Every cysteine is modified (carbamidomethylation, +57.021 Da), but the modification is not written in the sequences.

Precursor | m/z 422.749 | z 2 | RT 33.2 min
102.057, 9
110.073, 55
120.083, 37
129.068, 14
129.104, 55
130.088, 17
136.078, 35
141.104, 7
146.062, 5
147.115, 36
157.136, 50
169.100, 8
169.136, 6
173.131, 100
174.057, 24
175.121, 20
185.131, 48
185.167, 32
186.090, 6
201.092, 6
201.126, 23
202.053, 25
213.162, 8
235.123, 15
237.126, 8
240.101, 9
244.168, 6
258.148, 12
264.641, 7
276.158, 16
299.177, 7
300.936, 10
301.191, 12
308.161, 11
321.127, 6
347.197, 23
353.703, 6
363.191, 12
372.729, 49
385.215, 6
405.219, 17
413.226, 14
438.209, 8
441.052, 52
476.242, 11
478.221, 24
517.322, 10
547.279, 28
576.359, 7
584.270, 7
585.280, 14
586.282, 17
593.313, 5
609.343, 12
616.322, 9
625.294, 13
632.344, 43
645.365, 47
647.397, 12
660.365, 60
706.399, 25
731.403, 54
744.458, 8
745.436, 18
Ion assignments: 102.057: E immonium | 129.104: y1-H2O | 130.088: y1-NH3 | 147.115: y1 | 157.136: a2 | 185.131: b2 | 258.148: y2-H2O | 276.158: y2 | 347.197: y3 | 385.215: int(ALAE) | 476.242: y4 | 547.279: y5 | 660.365: y6 | 731.403: y7
Peptide call: IALAEAEK
Reliability: 0.99
Modifications: none | Formula: C37H65N9O13 | Monoisotopic mass: 843.4702 Da | Bond coverage: 7 of 7 | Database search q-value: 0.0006 | Protein: NAD(P)-dependent oxidoreductase (RAK27_07420, A0AAW9K541) | Residues: 245-252 | Species: Carnobacterium maltaromaticum | Observed mass: 843.483 Da

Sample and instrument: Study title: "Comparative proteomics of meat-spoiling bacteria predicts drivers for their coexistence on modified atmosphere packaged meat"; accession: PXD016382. The sample: material: bacterial cells; medium: meat simulation medium; time: exponential growth phase. Digestion protease: trypsin. Tandem mass spectra were obtained on Q Exactive HF-X by means of HCD fragmentation.